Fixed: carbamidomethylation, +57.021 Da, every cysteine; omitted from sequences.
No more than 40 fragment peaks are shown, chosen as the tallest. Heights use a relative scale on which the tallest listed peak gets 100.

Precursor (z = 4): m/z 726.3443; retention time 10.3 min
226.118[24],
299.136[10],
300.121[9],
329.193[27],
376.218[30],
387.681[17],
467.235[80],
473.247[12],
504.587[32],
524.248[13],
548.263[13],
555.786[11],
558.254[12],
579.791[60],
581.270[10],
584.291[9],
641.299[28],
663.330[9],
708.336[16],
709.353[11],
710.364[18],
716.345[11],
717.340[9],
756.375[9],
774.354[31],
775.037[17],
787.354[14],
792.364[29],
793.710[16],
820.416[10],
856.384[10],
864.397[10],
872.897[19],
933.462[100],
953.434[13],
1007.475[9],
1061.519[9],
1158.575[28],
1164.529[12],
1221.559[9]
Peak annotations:
* 226.118 = int PQ
* 299.136 = b4
* 376.218 = y4
* 467.235 = y10^2
* 524.248 = b6
* 548.263 = y6
* 558.254 = int P(ox)GSKGD
* 579.791 = y13^2
* 581.270 = b7
* 716.345 = y16^2
* 774.354 = b10-H2O
* 792.364 = b10
* 793.710 = y27^3
* 820.416 = y9
* 872.897 = b20^2
* 933.462 = y10
* 1007.475 = y22^2
* 1061.519 = y12
* 1158.575 = y13
First choice: GPSGPQGPGGPP(ox)GP(ox)KGNSGEPGAP(ox)GSKGDTGAK [0.35] / anything else [0.65]
Observed mass: 2901.348 Da

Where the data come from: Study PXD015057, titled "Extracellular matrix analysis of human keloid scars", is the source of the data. The biological material was derived from Homo sapiens. Recorded for this sample: material: dermis (de-epithelialized skin); extract: 4 M guanidine hydrochloride (integral ECM fraction). The sample was digested using trypsin. Recorded on Q Exactive.